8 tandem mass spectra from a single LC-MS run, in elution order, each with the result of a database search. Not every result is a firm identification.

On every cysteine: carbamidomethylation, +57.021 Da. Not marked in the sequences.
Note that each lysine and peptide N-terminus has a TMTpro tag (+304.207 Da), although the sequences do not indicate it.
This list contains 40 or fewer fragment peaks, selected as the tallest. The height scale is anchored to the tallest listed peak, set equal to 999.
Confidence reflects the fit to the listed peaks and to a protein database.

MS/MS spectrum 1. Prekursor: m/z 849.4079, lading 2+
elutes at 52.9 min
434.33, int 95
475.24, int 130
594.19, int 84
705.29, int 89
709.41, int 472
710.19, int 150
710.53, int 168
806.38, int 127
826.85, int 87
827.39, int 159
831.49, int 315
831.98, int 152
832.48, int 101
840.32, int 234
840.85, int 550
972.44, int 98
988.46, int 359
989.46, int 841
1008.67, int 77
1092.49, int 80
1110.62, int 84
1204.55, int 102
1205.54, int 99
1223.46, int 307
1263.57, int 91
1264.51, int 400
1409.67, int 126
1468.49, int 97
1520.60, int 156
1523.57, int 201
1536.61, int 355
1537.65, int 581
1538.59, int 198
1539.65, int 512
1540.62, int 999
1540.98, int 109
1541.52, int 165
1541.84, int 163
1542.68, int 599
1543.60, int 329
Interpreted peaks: 475.24 -> y3; 989.46 -> y8; 1264.51 -> y10; 434.33 -> b1; 594.19 -> b2; 709.41 -> b3; 1223.46 -> b8; 1409.67 -> b9; 1523.57 -> b10; 972.44 -> y8-NH3; 806.38 -> b4-NH3; 1092.49 -> b7-H2O; 840.85 -> precursor-H2O^2
Match: ECDNN[Deamidated]ATIWNR
Match confidence: 0.35
Other contenders: ECDN[Deamidated]NATIWNR (0.25); ECDNNATIWNR selected as M+1 (0.05); another sequence or form (0.35)
Deamidation and a 13C precursor both add about 1 Da.

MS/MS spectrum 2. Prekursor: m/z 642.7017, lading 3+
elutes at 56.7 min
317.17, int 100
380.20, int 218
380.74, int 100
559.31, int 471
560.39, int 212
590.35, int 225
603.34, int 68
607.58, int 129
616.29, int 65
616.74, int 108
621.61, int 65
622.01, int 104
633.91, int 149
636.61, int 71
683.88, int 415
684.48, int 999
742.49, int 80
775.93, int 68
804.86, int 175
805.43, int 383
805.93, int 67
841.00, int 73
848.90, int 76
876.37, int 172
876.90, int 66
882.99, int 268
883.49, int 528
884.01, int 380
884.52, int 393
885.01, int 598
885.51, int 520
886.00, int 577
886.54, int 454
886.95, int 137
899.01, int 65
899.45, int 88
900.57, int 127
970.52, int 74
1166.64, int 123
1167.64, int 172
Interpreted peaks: 317.17 -> y3; 559.31 -> y5; 899.45 -> y9; 970.52 -> y10; 1166.64 -> y12; 603.34 -> b4; 380.20 -> b5^2; 683.88 -> b12^2; 805.43 -> b14^2; 876.37 -> b16^2; 742.49 -> b5-NH3; 636.61 -> precursor-H2O^3; 560.39 -> y5 M+1
Match: AAGVRPVAGPADLEAAR selected as M+1
Match confidence: 0.85
Other contenders: another sequence or form (0.15)
Source protein: MoxR-like ATPase (KY5_3182, A0A291Q8S5)
Order not shown by the fragments: A1-V4, P6-V7, G9-D12, L13-E14

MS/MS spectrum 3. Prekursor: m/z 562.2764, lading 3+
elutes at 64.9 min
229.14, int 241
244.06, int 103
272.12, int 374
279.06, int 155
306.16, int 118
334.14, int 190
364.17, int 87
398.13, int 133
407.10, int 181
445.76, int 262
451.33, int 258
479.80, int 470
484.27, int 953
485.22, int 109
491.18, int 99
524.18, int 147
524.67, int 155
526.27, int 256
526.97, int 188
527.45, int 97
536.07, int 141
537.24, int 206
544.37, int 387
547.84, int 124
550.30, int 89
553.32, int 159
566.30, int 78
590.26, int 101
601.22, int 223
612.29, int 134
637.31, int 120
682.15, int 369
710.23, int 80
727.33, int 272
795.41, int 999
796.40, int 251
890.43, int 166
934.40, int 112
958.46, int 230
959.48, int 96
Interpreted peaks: 272.12 -> y2; 484.27 -> y4; 612.29 -> y5; 727.33 -> y6; 364.17 -> y6^2; 890.43 -> y7; 445.76 -> y7^2; 682.15 -> b3; 795.41 -> b4; 958.46 -> b5; 479.80 -> b5^2; 537.24 -> b6^2; 601.22 -> b7^2; 485.22 -> y4 M+1; 796.40 -> b4 M+1; 959.48 -> b5 M+1
Match: FDDIYDQPDPR
Match confidence: 0.99
Precursor mass error: +0.5 ppm
Source protein: Methyltransferase type 12 (KY5_0307, A0A291Q1E9)
Order not shown by the fragments: F1-D3, P8-D9, P10-R11

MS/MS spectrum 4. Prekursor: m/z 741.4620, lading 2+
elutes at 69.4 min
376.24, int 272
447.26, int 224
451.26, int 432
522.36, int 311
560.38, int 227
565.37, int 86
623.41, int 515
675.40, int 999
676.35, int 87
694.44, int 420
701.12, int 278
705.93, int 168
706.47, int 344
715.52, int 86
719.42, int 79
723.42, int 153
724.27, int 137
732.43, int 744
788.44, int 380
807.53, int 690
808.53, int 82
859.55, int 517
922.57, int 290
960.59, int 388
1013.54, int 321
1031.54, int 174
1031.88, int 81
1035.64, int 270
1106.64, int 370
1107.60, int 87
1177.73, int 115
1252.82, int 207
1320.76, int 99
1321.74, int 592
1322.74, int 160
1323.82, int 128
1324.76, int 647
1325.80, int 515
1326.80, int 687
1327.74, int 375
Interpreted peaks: 451.26 -> y1; 522.36 -> y2; 623.41 -> y3; 694.44 -> y4; 807.53 -> y5; 922.57 -> y6; 1035.64 -> y7; 1106.64 -> y8; 376.24 -> b1; 447.26 -> b2; 560.38 -> b3; 675.40 -> b4; 788.44 -> b5; 859.55 -> b6; 960.59 -> b7; 1031.54 -> b8; 732.43 -> precursor-H2O^2; 676.35 -> b4 M+1; 808.53 -> y5 M+1; 1107.60 -> y8 M+1
Match: AALDLATAK
Match confidence: 0.99
Precursor mass error: -1.1 ppm
Cleavage: one end was not made by the enzyme
Order not shown by the fragments: none

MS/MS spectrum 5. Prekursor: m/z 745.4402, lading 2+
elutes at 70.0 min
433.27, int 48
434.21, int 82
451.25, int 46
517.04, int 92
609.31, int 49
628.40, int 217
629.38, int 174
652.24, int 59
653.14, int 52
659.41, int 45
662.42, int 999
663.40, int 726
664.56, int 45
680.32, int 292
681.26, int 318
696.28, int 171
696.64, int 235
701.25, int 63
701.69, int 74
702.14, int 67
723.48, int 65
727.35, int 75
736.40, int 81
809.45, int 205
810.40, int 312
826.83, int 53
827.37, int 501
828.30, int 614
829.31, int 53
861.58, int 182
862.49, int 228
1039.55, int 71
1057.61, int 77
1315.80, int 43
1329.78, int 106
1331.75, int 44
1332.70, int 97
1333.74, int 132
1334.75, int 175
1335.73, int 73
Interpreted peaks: 628.40 -> y6; 433.27 -> b1; 659.41 -> b3; 861.58 -> b5; 1039.55 -> y10-NH3
Match: QLLSDTPALAR selected as M+1
Match confidence: 0.35
Other contenders: EYVLTEK (0.05); another sequence or form (0.60)
More than one sequence is compatible with the scan.

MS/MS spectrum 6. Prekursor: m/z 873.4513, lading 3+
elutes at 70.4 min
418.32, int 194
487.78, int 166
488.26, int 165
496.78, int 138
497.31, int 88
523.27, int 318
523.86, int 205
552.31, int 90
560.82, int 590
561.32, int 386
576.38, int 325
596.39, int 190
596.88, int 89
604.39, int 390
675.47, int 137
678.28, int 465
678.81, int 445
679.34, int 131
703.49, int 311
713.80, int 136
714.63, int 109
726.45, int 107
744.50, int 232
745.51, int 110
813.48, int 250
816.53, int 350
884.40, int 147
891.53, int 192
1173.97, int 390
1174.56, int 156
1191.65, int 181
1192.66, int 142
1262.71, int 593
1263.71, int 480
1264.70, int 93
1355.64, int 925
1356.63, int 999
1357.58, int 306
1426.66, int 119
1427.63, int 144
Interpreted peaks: 884.40 -> y8; 1355.64 -> y12; 678.28 -> y12^2; 1426.66 -> y13; 713.80 -> y13^2; 418.32 -> b1; 576.38 -> b3; 744.50 -> b5; 891.53 -> b6; 496.78 -> b7^2; 560.82 -> b9^2; 1191.65 -> b10; 596.39 -> b10^2; 1262.71 -> b11; 1173.97 -> b21^2; 726.45 -> y6 or b5-H2O; 813.48 -> y7 or y16^2; 745.51 -> b5 M+1; 1192.66 -> b10 M+1; 1263.71 -> b11 M+1
Match: LSAPAFTAGAAPCTLASTSEHPR selected as M+1
Match confidence: 0.90
Source protein: Oxidoreductase, N-terminal:Oxidoreductase, C-terminal (KY5_0713, A0A291Q1X2)
Order not shown by the fragments: S2-A3, P4-A5, A8-G9, P12-L15, A16-H21, P22-R23

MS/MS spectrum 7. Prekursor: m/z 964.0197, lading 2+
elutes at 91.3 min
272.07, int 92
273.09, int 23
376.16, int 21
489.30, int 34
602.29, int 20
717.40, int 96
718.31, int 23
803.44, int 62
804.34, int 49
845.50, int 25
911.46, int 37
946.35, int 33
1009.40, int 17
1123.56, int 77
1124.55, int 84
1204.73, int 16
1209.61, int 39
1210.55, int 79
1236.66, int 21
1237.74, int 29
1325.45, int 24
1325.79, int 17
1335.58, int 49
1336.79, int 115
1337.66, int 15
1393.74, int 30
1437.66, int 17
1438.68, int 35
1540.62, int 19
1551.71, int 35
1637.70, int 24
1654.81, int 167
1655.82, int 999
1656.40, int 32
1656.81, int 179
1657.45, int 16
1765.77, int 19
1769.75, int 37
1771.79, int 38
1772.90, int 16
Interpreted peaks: 272.07 -> y2; 803.44 -> y7; 1209.61 -> y10; 1437.66 -> y12; 376.16 -> b1; 489.30 -> b2; 602.29 -> b3; 717.40 -> b4; 845.50 -> b5; 1123.56 -> b7; 1236.66 -> b8; 1335.58 -> b9; 1654.81 -> b12; 1637.70 -> b12-NH3; 718.31 -> b4 M+1
Match: ALLDQYDLVGFDPR selected as M+1
Match confidence: 0.65
Other contenders: ALLDQ[Deamidated]YDLVGFDPR (0.30)
Deamidation and a 13C precursor both add about 1 Da.
Source protein: Putative exported protease (KY5_7658, A0A291QME0)

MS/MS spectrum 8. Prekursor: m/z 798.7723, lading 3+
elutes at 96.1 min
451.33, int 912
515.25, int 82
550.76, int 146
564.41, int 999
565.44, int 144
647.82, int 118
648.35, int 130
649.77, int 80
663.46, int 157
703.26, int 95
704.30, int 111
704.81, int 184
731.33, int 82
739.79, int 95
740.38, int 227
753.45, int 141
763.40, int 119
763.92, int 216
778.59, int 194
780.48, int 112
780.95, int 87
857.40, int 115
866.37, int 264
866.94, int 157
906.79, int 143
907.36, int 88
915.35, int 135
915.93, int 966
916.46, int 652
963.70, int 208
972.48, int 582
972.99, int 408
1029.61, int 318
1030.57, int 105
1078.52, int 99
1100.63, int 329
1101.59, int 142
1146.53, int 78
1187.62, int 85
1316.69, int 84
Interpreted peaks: 451.33 -> y1; 564.41 -> y2; 663.46 -> y3; 778.59 -> y4; 1078.52 -> y7; 647.82 -> y9^2; 740.38 -> y11^2; 753.45 -> b4; 1029.61 -> b6; 1100.63 -> b7; 1187.62 -> b8; 1316.69 -> b9; 866.37 -> b13^2; 915.93 -> b14^2; 972.48 -> b15^2; 649.77 -> b9-H2O^2; 857.40 -> b13-H2O^2; 963.70 -> y6 or b15-H2O^2; 565.44 -> y2 M+1; 1030.57 -> b6 M+1; 1101.59 -> b7 M+1
Match: SFLTYIASEDGQN[Deamidated]VLK
Match confidence: 0.98
Precursor mass error: -1.0 ppm
Source protein: Phosphate-binding protein (KY5_3809, A0A291QBG6)
Order not shown by the fragments: S1-T4, D10-Q12

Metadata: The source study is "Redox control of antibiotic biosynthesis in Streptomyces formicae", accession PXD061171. The sample was taken from Streptomyces formicae. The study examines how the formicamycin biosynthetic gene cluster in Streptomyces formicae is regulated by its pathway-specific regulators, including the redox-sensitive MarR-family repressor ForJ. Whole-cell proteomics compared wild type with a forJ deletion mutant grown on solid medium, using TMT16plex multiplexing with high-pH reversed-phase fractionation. Recorded for this sample: material: whole-cell biomass; medium: SFM agar; time: 5 days growth. The protease used was trypsin. Acquisition: CID on Orbitrap Eclipse. Expect fragment mass errors of up to 0.5 m/z.